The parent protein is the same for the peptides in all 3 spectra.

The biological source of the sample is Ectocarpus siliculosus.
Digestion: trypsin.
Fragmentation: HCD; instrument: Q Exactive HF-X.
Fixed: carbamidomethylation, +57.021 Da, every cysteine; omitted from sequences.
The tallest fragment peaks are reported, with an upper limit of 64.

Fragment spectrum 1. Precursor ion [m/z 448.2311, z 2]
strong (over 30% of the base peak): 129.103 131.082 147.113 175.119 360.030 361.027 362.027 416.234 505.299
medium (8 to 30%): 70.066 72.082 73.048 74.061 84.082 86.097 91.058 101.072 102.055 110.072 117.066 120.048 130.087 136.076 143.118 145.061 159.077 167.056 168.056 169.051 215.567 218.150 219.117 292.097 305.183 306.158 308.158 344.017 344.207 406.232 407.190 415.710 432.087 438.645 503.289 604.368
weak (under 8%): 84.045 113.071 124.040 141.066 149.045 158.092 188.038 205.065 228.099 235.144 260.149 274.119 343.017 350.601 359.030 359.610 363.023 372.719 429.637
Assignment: SGM[Oxidation]VVTSAK (99%)
Peak labels: Imm-V = 72.082; Imm-T = 74.061; Imm-K-17 = 84.082; a2 = 117.066; y1-18 = 129.103; y1-17 = 130.087; b2 = 145.061; y1 = 147.113; y2 = 218.150; b3-64 = 228.099; b3 = 292.097; y3 = 305.183; y4 = 406.232; precursor-64^2 = 416.234; y5 = 505.299; y6 = 604.368

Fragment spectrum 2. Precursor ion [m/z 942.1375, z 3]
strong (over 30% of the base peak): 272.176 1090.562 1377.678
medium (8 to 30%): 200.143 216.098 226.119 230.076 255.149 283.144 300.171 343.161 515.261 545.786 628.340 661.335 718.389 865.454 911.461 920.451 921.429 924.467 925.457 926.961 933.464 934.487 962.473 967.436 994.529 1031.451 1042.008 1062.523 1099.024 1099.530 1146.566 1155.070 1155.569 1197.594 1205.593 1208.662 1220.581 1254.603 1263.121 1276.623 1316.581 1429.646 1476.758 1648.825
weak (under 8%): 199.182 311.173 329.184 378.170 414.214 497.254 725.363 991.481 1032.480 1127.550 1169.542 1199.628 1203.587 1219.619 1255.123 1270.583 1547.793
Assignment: WINTLNTEGFTAVTADPQFAENTRK (99%)
Peak labels: int. NT = 216.098; int. PQ = 226.119; a2 = 272.176; b2 = 300.171; int. INT-18 = 311.173; int. INT = 329.184; b3 = 414.214; y8^2 = 497.254; b4 = 515.261; y9^2 = 545.786; b5 = 628.340; y6 = 718.389; b6-17 = 725.363; y7 = 865.454; y17^2 = 926.961; y18^2 = 991.481; y19^2 = 1042.008; y9 = 1090.562; y20^2 = 1099.024; y20^2 M+1 = 1099.530; y21-18^2 = 1146.566; y21^2 = 1155.569; y22-17^2 = 1197.594; y10 = 1205.593; y23-17^2 = 1254.603; y23^2 = 1263.121; y11 = 1276.623; y12 = 1377.678; y13 = 1476.758; y14 = 1547.793; y15 = 1648.825

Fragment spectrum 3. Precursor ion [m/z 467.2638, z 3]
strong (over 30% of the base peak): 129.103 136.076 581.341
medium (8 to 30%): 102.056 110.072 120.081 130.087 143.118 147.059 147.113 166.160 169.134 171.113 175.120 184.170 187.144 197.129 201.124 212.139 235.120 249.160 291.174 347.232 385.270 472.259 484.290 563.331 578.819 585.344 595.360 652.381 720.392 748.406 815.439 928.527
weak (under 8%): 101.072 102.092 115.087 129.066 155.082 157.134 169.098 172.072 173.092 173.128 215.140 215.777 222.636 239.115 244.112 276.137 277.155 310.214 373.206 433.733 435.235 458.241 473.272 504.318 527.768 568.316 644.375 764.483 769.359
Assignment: KM[Oxidation]PVLYAPHTVK (99%)
Peak labels: Imm-H = 110.072; y1-18 = 129.103; y1-17 = 130.087; Imm-Y = 136.076; y1 = 147.113; int. AP = 169.098; int. PV-28 = 169.134; int. TV-28 = 173.128; int. PV = 197.129; int. TV = 201.124; b2-64 = 212.139; int. PH = 235.120; int. HT = 239.115; int. LY-28 = 249.160; b2 = 276.137; int. LY = 277.155; y5^2 = 291.174; int. PVL = 310.214; y3 = 347.232; int. PHTV = 435.235; b4 = 472.259; y4 = 484.290; y5-18 = 563.331; b5-17 = 568.316; y5 = 581.341; b5 = 585.344; y6 = 652.381; b6 = 748.406; y7 = 815.439; y8 = 928.527

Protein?
Methyltransferase type 11 domain-containing protein (Esi_0017_0197, D7FMQ8).

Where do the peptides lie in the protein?
WINTLNTEGFTAVTADPQFAENTRK (96-120), SGMVVTSAK (238-246), KMPVLYAPHTVK (247-258).

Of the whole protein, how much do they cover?
The sequence coverage is 46 of 358 residues, equal to 13%.